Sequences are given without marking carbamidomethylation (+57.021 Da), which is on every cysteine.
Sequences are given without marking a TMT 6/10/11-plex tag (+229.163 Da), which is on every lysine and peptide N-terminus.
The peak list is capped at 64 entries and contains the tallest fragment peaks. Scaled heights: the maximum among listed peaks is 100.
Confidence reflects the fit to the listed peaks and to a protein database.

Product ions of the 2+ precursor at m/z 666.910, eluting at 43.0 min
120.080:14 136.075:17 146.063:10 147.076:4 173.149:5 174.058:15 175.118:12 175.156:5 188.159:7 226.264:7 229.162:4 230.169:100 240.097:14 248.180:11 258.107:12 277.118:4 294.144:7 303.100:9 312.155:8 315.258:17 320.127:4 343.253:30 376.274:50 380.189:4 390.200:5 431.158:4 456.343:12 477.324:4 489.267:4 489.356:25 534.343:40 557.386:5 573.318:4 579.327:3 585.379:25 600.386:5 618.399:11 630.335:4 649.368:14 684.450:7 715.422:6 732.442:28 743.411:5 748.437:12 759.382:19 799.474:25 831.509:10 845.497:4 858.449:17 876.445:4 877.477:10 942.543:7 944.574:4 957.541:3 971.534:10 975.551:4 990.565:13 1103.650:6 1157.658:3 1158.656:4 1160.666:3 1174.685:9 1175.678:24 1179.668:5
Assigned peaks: {"376.274": "y1", "477.324": "y2", "534.343": "y3", "649.368": "y4", "748.437": "y5", "877.477": "y6", "990.565": "y7", "343.253": "b1", "585.379": "b3", "684.450": "b4", "799.474": "b5", "957.541": "b7", "315.258": "a1", "557.386": "a3", "230.169": "tag ion"}
Best hit: LLEVN[+0.9840]GTK (confident)
Mods: deamidation on N5
Monoisotopic mass: 1331.8066 Da
Matched intensity: 45%
Backbone bonds with an ion: 7 of 7
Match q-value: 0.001
Neutral mass: 1331.805 Da

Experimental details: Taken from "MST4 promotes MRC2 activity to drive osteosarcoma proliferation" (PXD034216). The sample was taken from Homo sapiens. Experimental condition: strain: SaOS-2; material: osteosarcoma cells; tmt mix: MST4 overexpression and empty vector control, three replicates each. The enzyme used for digestion was trypsin. Peptides were fragmented with HCD and the spectra were recorded on Orbitrap Fusion.